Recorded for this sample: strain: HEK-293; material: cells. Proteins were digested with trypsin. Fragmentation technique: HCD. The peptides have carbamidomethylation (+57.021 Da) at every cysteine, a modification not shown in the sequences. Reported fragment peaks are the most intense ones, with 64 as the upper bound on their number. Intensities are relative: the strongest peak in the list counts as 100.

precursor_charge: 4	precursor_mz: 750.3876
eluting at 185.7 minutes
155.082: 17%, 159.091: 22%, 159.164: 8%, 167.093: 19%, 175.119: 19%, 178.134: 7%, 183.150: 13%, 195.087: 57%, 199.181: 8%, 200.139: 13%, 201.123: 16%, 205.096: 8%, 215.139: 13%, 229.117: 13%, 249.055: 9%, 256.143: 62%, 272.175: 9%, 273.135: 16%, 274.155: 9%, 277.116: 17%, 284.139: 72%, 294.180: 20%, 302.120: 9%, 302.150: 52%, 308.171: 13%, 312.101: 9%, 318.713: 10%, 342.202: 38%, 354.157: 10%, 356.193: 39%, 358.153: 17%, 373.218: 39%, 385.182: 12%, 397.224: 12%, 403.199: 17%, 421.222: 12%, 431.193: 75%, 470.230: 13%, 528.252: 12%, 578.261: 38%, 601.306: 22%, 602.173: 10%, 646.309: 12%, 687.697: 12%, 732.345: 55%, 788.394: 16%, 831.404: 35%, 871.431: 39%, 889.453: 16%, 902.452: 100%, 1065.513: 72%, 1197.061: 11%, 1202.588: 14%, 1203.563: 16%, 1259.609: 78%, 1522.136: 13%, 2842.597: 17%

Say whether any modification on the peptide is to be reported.
Nope.

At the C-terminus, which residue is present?
The residue is arginine (R).

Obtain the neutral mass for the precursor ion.
Multiplying (m/z − 1.00728) by 4 gives a neutral mass of 2997.521 Da.

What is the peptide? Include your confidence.
FPGFEPLTPWILDLLGHYAVMNNPTR
Confidence in the match: very strong, 99%

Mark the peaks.
175.119 y1; 373.218 y3; 601.306 y5; 732.345 y6; 902.452 y8; 1065.513 y9; 302.150 b3; 578.261 b5; 788.394 b7; 889.453 b8; 356.193 y3-NH3; 284.139 b3-H2O; 871.431 b8-H2O; 274.155 a3; 155.082 int(PG); 167.093 int(GH-CO); 195.087 int(GH); 201.123 int(LD-CO); 205.096 int(GF); 215.139 int(LT); 229.117 int(LD); 277.116 int(FE); 308.171 int(LGH); 342.202 int(ILD); 358.153 int(GHY); 397.224 int(PWI); 431.193 int(PGFE); 159.091 W immonium